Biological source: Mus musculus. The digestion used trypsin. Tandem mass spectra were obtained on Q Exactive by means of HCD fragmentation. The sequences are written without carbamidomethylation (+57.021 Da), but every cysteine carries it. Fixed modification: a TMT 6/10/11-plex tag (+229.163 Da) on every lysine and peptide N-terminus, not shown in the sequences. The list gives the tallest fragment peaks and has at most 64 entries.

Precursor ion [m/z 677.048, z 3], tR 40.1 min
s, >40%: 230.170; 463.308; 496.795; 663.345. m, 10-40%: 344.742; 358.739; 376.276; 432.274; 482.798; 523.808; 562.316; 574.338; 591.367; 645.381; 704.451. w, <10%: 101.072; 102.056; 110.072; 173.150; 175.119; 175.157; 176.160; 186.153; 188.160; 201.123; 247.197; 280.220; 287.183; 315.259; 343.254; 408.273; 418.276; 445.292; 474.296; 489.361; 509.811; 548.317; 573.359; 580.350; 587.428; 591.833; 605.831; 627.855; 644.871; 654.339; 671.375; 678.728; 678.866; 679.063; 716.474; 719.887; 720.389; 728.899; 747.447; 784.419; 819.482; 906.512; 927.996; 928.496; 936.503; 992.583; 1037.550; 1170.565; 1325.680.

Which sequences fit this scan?
KEFEMSN[Deamidated]LQSK 99%

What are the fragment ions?
- Q immonium, 101.07
- E immonium, 102.06
- tag ion, 230.17
- y3-18^2+, 287.18
- b2^2+, 358.74
- y1, 376.28
- b3^2+, 432.27
- y2, 463.31
- b4^2+, 496.80
- b5^2+, 562.32
- y3-18, 573.36
- y3-17, 574.34
- b1, 587.43
- y3, 591.37
- b6^2+, 605.83
- b7-18^2+, 654.34
- b7^2+, 663.35
- p-17^3+, 671.38
- y4, 704.45
- b2, 716.47
- b8^2+, 719.89
- b8^2+ isotope, 720.39
- y5, 819.48
- y6, 906.51
- b4, 992.58
- y7, 1037.55
- b7, 1325.68

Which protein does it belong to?
Myosin-2 (Myh2, G3UW82), residues 1090 to 1100 (other genes whose proteins hold it: 2).

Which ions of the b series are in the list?
b1, b2, b3, b4, b5, b6, b7 and b8.

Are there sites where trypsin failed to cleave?
Cleavage was missed after K1, for a total of 1.